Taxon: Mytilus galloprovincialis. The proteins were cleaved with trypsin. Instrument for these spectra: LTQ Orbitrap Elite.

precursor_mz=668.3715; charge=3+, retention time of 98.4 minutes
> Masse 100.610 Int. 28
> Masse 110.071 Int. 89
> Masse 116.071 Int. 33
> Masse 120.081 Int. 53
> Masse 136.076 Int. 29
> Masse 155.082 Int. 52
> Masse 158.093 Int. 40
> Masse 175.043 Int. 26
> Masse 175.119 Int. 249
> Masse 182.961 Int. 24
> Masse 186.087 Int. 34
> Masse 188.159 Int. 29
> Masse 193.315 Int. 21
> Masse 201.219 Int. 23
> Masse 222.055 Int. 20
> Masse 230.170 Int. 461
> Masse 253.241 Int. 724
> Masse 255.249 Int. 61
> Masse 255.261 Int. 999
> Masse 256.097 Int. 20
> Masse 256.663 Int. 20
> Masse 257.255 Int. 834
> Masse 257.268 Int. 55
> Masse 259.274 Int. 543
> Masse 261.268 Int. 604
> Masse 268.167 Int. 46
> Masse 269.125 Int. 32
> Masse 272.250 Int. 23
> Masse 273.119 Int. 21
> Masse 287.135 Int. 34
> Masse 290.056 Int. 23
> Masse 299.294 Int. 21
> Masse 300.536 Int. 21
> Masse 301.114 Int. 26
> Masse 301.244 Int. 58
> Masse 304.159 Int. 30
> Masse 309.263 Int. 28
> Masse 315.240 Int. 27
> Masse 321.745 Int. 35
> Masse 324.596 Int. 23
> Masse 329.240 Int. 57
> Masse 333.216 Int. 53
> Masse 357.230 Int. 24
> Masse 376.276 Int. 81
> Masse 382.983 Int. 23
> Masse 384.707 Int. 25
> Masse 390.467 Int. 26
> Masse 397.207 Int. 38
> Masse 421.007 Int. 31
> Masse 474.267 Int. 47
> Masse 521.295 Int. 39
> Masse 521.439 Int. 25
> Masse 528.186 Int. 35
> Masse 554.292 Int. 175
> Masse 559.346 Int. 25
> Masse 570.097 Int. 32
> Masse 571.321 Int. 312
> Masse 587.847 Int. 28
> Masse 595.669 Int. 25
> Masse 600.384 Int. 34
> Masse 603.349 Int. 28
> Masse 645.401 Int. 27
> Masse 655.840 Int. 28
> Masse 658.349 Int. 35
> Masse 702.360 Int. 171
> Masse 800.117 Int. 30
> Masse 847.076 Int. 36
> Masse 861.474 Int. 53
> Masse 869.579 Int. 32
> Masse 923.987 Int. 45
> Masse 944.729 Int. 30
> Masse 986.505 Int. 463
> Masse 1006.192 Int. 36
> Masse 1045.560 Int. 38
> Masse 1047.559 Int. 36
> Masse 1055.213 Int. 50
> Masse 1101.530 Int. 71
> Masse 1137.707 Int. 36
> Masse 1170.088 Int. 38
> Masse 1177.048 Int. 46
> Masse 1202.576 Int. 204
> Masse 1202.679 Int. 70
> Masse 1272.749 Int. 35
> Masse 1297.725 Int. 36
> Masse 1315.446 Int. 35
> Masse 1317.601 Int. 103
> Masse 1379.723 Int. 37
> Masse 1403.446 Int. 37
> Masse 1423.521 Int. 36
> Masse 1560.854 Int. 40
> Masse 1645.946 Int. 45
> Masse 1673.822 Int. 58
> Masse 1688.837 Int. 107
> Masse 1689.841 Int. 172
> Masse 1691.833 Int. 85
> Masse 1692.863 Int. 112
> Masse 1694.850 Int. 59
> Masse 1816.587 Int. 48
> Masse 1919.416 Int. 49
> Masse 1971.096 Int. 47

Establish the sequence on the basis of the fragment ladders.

The precursor at m/z 668.3715 with charge 3+ has a neutral mass of 2002.093 Da.

Start at 19.018 (water plus a proton) and follow the y series from the C-terminus:
y1 175.119: +156.101 = R
y2 304.159: +129.040 = E
y4 474.267: +170.108 = maybe A + V, or G + L/I; order not shown
y5 571.321: +97.054 = P
y6 702.360: +131.039 = M
y? 986.505: +284.145 = maybe F + H, or Q + R; order not shown
y? 1101.530: +115.025 = D
y? 1202.576: +101.046 = T
y? 1317.601: +115.025 = D
Interval from the last y ion to the full peptide (MH+): 685.50 = maybe K(+229.16) + V, after taking off the terminal +229.16; order not shown

The b-ion series, read from the N-terminus, with a start of 1.007 (one proton):
b1 329.240: +328.233 = V with the terminal +229.16
b? 1202.679: +873.439 = an unresolved gap

From b 329.240, y 1317.601 and the neutral mass: 357.27 = K(+229.16)
From b 1202.679, y 986.505 and the neutral mass: 185.08 = maybe A + N, or G + Q; order not shown
From b 1202.679, y 702.360 and the neutral mass: 99.07 = V

Partial sequence: (tmt)-VK(tmt)DTD{185.08}VMP{170.108}ER.

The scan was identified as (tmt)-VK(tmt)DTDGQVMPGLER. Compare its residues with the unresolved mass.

- GQ: calculated 185.080, observed 185.08
- GL: calculated 170.106, observed 170.108
Total: 2002.092 Da calculated, 2002.093 Da from the precursor.

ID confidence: 99%
Matched peaks: 158.093 y1-NH3, 175.119 y1, 230.170 whole tag, 268.167 PGL internal, 287.135 y2-NH3, 301.114 DGQ internal, 301.244 a1, 304.159 y2, 329.240 b1, 397.207 PGLE internal, 474.267 y4, 554.292 y5-NH3, 571.321 y5, 702.360 y6, 986.505 y9, 1101.530 y10, 1202.576 y11, 1202.679 b7, 1317.601 y12